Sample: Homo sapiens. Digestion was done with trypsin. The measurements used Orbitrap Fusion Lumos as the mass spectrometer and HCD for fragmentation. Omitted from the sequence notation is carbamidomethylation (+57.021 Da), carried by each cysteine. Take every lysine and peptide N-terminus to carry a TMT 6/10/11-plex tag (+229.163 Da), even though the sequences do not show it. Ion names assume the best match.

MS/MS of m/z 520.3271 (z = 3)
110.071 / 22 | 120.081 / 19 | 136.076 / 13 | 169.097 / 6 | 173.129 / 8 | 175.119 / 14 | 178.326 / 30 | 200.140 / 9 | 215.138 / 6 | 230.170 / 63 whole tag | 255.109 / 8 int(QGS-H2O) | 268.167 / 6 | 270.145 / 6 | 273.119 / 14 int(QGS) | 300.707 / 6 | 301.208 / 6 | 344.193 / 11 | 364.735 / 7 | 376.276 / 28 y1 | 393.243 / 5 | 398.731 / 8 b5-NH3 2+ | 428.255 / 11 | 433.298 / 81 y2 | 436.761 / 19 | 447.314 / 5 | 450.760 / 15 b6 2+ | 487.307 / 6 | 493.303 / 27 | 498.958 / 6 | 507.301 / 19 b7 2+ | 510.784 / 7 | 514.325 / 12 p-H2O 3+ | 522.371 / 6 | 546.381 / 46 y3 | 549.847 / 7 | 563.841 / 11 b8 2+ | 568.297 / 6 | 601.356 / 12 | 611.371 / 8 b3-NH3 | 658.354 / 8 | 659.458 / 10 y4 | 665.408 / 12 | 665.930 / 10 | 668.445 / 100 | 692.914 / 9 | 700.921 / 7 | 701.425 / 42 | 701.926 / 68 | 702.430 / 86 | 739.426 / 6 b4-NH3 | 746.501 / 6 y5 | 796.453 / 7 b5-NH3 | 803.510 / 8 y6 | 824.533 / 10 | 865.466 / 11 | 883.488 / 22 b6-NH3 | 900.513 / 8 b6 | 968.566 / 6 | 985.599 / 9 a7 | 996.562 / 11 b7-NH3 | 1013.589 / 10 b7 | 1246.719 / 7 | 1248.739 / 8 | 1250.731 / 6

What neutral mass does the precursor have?
Evaluating 3 × (m/z − 1.00728) gives 1557.959 Da.

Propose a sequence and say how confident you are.
LREQGSLLGK 99%